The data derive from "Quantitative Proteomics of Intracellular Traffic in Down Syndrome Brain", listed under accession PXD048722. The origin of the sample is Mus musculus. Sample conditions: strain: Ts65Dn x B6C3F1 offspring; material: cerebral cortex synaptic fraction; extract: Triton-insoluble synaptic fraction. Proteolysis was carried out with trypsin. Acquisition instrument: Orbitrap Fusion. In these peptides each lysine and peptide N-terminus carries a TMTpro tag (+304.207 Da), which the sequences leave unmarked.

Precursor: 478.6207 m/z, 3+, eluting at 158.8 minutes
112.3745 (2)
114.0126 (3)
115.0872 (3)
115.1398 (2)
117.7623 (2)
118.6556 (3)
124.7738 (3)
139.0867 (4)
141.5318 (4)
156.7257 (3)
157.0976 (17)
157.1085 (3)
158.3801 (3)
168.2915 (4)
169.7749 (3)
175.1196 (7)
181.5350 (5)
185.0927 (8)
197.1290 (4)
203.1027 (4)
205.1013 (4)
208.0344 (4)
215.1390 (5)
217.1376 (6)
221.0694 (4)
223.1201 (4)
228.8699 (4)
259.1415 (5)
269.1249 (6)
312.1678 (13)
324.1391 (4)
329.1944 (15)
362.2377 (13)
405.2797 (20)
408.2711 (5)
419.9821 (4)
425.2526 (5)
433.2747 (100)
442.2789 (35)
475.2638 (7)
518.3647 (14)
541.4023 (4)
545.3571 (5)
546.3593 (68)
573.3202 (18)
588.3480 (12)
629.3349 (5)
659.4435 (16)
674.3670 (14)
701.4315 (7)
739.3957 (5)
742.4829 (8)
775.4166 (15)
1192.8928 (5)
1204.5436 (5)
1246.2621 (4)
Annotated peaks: [(175.1196, "y1 +R"), (329.1944, "y3 +AT(-18.01)"), (442.2789, "y4 +L"), (573.3202, "y5 +M"), (674.3670, "y6 +T"), (775.4166, "y7 +T"), (362.2377, "b1 +G"), (433.2747, "b2 +A"), (546.3593, "b3 +I"), (659.4435, "b4 +L"), (157.1085, "y1-18"), (312.1678, "y3-17"), (425.2526, "y4-17"), (742.4829, "b5-18"), (405.2797, "a2"), (518.3647, "a3"), (185.0927, "TT-18 internal"), (197.1290, "LT-18 internal"), (203.1027, "TT internal"), (215.1390, "LT internal")]
Candidate: GAILTTMLAT(-18.01)R [0.65]; else anything else [0.35]